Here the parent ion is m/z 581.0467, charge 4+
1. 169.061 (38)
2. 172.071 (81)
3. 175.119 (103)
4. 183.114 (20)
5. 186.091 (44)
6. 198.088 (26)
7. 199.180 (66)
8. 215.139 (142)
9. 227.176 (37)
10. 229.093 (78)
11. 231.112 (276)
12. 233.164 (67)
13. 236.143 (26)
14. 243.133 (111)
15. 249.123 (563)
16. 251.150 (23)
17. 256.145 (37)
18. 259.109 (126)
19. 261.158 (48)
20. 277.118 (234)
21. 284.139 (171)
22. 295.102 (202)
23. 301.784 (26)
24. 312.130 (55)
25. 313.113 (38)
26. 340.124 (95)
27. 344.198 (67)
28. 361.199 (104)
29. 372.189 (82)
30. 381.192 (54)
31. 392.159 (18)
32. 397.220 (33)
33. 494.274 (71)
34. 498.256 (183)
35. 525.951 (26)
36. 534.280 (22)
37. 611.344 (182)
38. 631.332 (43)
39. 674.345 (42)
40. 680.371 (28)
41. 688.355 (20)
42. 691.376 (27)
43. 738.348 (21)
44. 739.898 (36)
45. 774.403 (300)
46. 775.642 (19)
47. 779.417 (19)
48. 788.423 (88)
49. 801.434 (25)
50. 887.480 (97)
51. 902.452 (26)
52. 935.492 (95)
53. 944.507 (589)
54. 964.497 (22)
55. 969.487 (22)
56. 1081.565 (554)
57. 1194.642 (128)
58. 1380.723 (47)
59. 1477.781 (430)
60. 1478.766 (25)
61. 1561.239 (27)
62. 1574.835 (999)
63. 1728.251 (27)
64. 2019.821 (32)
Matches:
#1 EFIEGGNPPWLHGLYLHWR (confidence 99%)
Modified residues: none; Theoretical neutral mass: 2320.1542 Da; Mass error: +1.5 ppm; Matched intensity: 78%; Backbone bonds with an ion: 13 of 18; Taxon: Sordaria macrospora
Identified fragments: 172.071 int GN, 175.119 y1, 215.139 int IE-CO, 229.093 int GGN, 233.164 int FI-CO, 243.133 int IE, 249.123 a2, 251.150 int LH, 256.145 int PW-CO, 259.109 b2-H2O, 261.158 int FI, 277.118 b2, 284.139 int PW, 361.199 y2, 372.189 b3-H2O, 381.192 int PPW, 397.220 int PWL, 494.274 int PPWL, 498.256 y3, 534.280 int PWLH, 611.344 y4, 631.332 int PPWLH, 688.355 int PPWLHG, 774.403 y5, 779.417 y12-NH3++, 887.480 y6, 944.507 y7, 1081.565 y8, 1194.642 y9, 1380.723 y10, 1477.781 y11, 1574.835 y12

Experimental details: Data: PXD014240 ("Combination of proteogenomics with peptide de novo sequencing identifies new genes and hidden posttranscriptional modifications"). Species: Sordaria macrospora. Recorded for this sample: strain: R19027 (wild type); genotype: wild type; genome: PRJNA391581; material: mycelium; time: 7 days; medium: BMM liquid medium; method: trypsin digestion, pH 8. The digestion used trypsin.